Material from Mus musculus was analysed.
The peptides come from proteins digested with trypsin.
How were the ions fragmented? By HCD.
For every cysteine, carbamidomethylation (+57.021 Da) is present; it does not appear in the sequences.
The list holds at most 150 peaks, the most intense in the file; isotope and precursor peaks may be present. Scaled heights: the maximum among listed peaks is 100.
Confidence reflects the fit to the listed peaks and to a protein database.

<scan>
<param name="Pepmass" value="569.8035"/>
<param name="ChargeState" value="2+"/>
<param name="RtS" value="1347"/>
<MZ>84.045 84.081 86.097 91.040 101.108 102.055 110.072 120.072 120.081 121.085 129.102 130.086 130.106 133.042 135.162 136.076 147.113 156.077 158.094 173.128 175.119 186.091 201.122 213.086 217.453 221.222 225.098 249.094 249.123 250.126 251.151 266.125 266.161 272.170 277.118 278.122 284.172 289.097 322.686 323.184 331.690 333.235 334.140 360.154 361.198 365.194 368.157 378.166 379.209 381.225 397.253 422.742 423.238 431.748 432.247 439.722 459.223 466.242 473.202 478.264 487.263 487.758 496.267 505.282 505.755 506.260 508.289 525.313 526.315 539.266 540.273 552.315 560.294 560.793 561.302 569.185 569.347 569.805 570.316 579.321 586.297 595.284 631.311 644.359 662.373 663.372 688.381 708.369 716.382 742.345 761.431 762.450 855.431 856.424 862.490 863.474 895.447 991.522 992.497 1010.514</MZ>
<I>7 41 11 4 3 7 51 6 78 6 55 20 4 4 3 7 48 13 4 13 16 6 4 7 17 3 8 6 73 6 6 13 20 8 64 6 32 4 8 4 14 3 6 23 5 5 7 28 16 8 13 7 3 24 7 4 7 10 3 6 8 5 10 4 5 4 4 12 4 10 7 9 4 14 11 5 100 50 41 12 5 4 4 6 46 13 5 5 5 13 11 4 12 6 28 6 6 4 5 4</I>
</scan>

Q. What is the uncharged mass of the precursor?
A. 1137.592 Da. Working: subtract the proton mass 1.00728 from the m/z, then multiply by 2.

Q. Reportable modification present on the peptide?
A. No, none.

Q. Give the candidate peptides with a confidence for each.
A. FETVHQIHK
Est. probability: 99%

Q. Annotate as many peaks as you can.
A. 147.113 y1 | 284.172 y2 | 397.253 y3 | 525.313 y4 | 662.373 y5 | 331.690 y5++ | 761.431 y6 | 381.225 y6++ | 862.490 y7 | 431.748 y7++ | 991.522 y8 | 496.267 y8++ | 277.118 b2 | 378.166 b3 | 742.345 b6 | 855.431 b7 | 992.497 b8 | 129.102 y1-H2O | 130.086 y1-NH3 | 266.161 y2-H2O | 508.289 y4-NH3 | 422.742 y7-H2O++ | 423.238 y7-NH3++ | 487.263 y8-H2O++ | 487.758 y8-NH3++ | 360.154 b3-H2O | 459.223 b4-H2O | 249.123 a2 | 560.793 precursor-H2O++ | 569.805 precursor++ | 173.128 internal-TV-CO | 201.122 internal-TV | 251.151 internal-IH | 266.125 internal-HQ | 365.194 internal-VHQ | 379.209 internal-HQI | 466.242 internal-TVHQ | 84.045 imm(E-H2O) | 84.081 imm(K-NH3) | 86.097 imm(L/I) | 101.108 imm(K) | 102.055 imm(E) | 110.072 imm(H) | 120.081 imm(F) | 121.085 imm(F) M+1 | 130.106 y1-H2O M+1 | 250.126 a2 M+1 | 278.122 b2 M+1 | 432.247 y7++ M+1 | 526.315 y4 M+1 | 663.372 y5 M+1

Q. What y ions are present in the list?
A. y1, y2, y3, y4, y5, y6, y7 and y8.

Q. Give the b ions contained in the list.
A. b2, b3, b6, b7 and b8.

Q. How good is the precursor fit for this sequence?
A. Error -0.6 ppm vs. calculated m/z 569.8038.